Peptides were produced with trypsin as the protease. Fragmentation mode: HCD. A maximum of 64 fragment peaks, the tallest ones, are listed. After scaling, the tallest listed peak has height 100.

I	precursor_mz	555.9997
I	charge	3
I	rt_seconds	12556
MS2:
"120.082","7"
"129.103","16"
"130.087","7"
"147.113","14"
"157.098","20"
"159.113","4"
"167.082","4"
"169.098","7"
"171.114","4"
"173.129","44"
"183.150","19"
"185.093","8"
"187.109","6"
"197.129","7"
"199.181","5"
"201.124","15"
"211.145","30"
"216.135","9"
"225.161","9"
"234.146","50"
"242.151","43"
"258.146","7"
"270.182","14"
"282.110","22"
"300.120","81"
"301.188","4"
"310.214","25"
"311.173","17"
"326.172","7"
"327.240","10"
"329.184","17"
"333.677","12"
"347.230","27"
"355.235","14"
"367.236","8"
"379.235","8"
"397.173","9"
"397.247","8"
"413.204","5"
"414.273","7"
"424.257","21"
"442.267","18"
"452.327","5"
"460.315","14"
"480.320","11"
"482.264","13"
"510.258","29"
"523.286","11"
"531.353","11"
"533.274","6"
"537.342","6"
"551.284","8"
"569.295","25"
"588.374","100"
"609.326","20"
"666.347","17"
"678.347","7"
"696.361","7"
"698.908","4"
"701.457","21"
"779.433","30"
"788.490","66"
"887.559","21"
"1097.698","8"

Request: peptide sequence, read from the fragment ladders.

For the precursor at m/z 555.9997 in charge state 3+, the neutral mass is 1664.977 Da.

y series, read from the C-terminus, beginning at water plus a proton (19.018):
y1 147.113: +128.095 = K
y2 234.146: +87.033 = S
y3 347.230: +113.084 = L/I
y4 460.315: +113.085 = L/I
y5 531.353: +71.038 = A
y6 588.374: +57.021 = G
y7 701.457: +113.083 = L/I
y8 788.490: +87.033 = S
y9 887.559: +99.069 = V
y11 1097.698: +210.139 = possibly L/I + P (order not shown)
What is left from the last y ion to MH+: 568.29 = residues not identified by this step

b series, read from the N-terminus, beginning at a proton (1.007):
b? 157.098: +156.091 = possibly R, or G + V (order not shown)
b? 270.182: +113.084 = L/I
b? 367.236: +97.054 = P
b? 569.295: +202.059 = possibly A + M, or D + S (order not shown)
b? 666.347: +97.052 = P
b? 779.433: +113.086 = L/I

From these steps alone: [156.091 Da]LP[202.059 Da]PLVSLGALLSK. L = Leu or Ile.

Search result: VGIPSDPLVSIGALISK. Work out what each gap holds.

156.091 = VG (calculated 156.090)
202.059 = SD (calculated 202.059)
Peptide mass: 1664.971 Da (calculated).

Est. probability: 0.99
Peak labels: 129.103 a2; 130.087 y1-NH3; 147.113 y1; 157.098 b2; 159.113 internal VS-CO; 167.082 internal PS-H2O; 169.098 internal VS-H2O; 171.114 internal GI; 173.129 internal SI-CO; 183.150 internal IP-CO; 185.093 internal PS; 187.109 internal VS; 201.124 internal SI; 211.145 internal IP; 216.135 y2-H2O; 234.146 y2; 242.151 internal IGA; 258.146 internal SIG; 270.182 b3; 282.110 internal PSD-H2O; 300.120 internal PSD; 310.214 internal PLV; 326.172 internal DPL; 329.184 internal SIGA; 347.230 y3; 355.235 internal IGAL; 367.236 b4; 397.173 internal PSDP; 397.247 internal PLVS; 413.204 internal IPSD; 460.315 y4; 510.258 internal PSDPL; 531.353 y5; 551.284 b6-H2O; 569.295 b6; 588.374 y6; 609.326 internal PSDPLV; 666.347 b7; 698.908 y14^2; 701.457 y7; 779.433 b8; 788.490 y8; 887.559 y9; 1097.698 y11